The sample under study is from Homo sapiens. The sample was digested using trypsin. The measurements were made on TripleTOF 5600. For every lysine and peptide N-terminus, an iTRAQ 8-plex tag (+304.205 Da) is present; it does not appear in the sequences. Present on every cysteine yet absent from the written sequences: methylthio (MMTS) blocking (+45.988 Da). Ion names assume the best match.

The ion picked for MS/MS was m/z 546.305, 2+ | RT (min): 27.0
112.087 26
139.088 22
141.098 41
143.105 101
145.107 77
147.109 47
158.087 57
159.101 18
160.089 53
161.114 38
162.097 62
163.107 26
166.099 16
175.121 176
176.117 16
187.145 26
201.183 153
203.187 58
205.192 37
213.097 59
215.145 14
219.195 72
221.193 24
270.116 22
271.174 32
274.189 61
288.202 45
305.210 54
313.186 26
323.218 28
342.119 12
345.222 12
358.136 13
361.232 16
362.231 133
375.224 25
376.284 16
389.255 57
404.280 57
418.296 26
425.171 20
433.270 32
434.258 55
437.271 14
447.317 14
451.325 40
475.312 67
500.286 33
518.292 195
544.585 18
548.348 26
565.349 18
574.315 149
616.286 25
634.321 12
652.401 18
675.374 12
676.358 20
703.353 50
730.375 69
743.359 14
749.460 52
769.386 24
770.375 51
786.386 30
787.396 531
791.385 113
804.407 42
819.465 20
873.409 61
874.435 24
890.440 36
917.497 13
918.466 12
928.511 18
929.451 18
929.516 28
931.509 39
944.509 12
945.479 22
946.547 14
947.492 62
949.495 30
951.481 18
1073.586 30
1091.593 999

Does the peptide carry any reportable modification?
None.

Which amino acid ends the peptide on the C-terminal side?
Arginine [R].

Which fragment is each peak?
| m/z | ion |
|---|---|
| 175.12 | y1 |
| 288.20 | y2 |
| 389.26 | y3 |
| 518.29 | y4 |
| 730.38 | y6 |
| 362.23 | b1 |
| 574.32 | b3 |
| 703.35 | b4 |
| 804.41 | b5 |
| 917.50 | b6 |
| 271.17 | y2-NH3 |
| 500.29 | y4-H2O |
| 616.29 | y5-NH3 |
| 786.39 | b5-H2O |
| 112.09 | imm(R-NH3) |

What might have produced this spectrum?
GPDETLR
Posterior probability: 95%
Alternative assignments: -

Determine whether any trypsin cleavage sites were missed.
The peptide contains none.

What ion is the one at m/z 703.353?
m/z 703.353, ion b4, the first 4 residues (GPDE), charge 1+.

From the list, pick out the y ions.
y1, y2, y3, y4 and y6.